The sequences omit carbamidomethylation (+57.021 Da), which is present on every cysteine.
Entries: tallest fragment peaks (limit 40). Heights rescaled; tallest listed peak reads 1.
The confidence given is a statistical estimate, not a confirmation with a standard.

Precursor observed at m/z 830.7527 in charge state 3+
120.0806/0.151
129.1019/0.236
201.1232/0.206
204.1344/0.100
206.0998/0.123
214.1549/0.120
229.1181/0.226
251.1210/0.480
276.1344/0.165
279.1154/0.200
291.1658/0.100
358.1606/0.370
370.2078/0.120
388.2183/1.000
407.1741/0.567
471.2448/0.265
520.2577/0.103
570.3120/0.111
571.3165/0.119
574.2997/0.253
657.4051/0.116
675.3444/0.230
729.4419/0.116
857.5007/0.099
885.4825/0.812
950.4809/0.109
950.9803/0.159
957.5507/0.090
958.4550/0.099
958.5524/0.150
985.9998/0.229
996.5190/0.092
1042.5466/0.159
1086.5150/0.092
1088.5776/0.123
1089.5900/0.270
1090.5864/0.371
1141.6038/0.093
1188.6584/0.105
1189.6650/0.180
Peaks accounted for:
  388.2183 y4
  885.4825 y8
  407.1741 b3
  251.1210 a2
  574.2997 y5
  129.1019 y1-18
  675.3444 y6
  985.9998 y18^2
  279.1154 b2
  276.1344 internal-FQ
  950.9803 y17^2 iso1
  1042.5466 y19^2
  120.0806 imm F
  370.2078 y4-18
  950.4809 y17^2
  520.2577 b4
  204.1344 y2
  291.1658 y3
  1141.6038 y10
  996.5190 y9-17
Call: MFQIAGSKTQEQQQPLTWPSGK
Probability: 0.99
Error: -0.4 ppm
Share of listed intensity explained: 62%
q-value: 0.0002
Probable second peptide in the scan: DIELVMTQAGVTRPK, charge 2, m/z 829.45; its peaks: b2 229.1181, b3 358.1606, b4 471.2448, b5 570.3120, y6 657.4051, y9 957.5507

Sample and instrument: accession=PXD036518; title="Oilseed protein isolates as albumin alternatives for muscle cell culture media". Conditions of this sample: organism: Brassica napus; material: rapeseed protein isolate; extract: alkaline extraction, acid precipitation, soluble at pH 7.2, ultrafiltration 3 kDa. Enzyme used for proteolysis: trypsin. Note that the data were acquired on Orbitrap Exploris 480 with HCD fragmentation.